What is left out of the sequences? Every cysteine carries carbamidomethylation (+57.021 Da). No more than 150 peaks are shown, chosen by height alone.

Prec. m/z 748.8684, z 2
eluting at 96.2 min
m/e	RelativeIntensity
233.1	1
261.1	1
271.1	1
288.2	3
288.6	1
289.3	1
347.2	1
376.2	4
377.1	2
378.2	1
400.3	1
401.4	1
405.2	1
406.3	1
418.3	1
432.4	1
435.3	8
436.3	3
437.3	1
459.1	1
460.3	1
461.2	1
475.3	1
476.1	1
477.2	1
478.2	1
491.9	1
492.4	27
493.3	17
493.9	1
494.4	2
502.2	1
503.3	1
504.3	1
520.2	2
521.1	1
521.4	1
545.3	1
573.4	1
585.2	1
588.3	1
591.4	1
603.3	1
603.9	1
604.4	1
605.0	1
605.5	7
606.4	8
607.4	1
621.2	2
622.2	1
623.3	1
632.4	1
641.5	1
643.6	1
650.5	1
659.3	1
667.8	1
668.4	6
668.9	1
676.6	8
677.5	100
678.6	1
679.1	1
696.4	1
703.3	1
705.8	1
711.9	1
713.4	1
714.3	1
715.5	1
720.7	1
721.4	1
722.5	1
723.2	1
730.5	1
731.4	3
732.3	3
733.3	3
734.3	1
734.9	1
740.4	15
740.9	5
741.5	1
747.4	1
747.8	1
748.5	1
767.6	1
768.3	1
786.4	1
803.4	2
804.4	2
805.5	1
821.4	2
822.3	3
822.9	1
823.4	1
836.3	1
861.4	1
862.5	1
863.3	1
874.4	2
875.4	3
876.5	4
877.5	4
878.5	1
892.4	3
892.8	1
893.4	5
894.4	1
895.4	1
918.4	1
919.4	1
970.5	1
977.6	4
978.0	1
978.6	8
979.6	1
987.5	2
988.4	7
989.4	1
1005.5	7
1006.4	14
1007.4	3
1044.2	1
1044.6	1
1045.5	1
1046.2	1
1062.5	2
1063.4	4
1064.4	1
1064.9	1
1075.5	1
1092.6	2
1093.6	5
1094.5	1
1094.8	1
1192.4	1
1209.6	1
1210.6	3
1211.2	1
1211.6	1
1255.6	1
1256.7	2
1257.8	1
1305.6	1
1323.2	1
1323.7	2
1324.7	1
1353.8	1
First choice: GSPYDTEAAIGFLR (very strong, 99%)
Chemical formula: C67H101N17O22
Monoisotopic mass: 1495.7307 Da
Precursor mass error: -5.6 ppm
Share of listed intensity explained: 24%
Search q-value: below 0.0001
Protein match: Chlorophyll a-b binding protein, chloroplastic (AB1Y20_000216, A0AB34K7V6)
Position in protein: 61-74
Organism: Prymnesium parvum
Precursor neutral mass: 1495.722 Da
Ion assignments: y2 at 288.2; y3 at 435.3; y3 13C at 436.3; y4 at 492.4; y5 at 605.5; y6 or y12++ at 676.6; b8-H2O at 803.4; b8 at 821.4; b9-H2O at 874.4; y8 at 876.5; b9 at 892.4; y9 at 977.6; b10-H2O at 987.5; b10-NH3 at 988.4; b10-NH3 13C at 989.4; b10 at 1005.5; y10 at 1092.6

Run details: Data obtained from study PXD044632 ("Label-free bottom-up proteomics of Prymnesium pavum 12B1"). The sample was taken from Prymnesium parvum. Proteins were digested with trypsin. Fragment spectra were generated by CID and measured on Orbitrap Fusion. Fragment m/z values are accurate only to about 0.5.